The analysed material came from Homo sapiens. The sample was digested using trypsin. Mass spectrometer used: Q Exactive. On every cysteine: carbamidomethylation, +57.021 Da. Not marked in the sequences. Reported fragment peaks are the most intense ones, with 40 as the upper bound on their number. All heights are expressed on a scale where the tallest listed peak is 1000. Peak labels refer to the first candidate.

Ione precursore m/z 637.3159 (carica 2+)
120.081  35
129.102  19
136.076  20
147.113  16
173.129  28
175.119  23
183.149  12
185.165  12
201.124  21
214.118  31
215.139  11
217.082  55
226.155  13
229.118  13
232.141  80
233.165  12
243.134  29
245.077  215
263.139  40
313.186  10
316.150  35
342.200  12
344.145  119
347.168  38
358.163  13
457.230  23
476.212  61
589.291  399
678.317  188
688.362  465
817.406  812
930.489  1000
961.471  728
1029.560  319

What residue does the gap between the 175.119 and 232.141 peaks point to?
Spacing 57.022 -> glycine (G), residue mass 57.021.

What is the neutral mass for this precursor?
The calculation (m/z − 1.00728) × 2 returns 1272.617 Da.

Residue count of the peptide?
11 amino acid residues.

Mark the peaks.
{"y1": 175.119, "int EV-CO": 201.124, "int LE-CO": 215.139, "a2": 217.082, "int EV": 229.118, "y2": 232.141, "int LE": 243.134, "b2": 245.077, "a3": 316.150, "int EVL": 342.200, "b3": 344.145, "y3": 347.168, "int LED": 358.163, "b4": 457.230, "y4": 476.212, "y5": 589.291, "y6": 688.362, "y7": 817.406, "y8": 930.489, "y9": 1029.560}

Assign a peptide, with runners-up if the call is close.
DEVLEVLEDGR
Conf.: secure

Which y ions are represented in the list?
y1, y2, y3, y4, y5, y6, y7, y8 and y9.

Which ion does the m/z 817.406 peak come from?
That peak, m/z 817.406, is y7: the last 7 residues (EVLEDGR), charge 1+.

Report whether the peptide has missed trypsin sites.
Zero missed sites.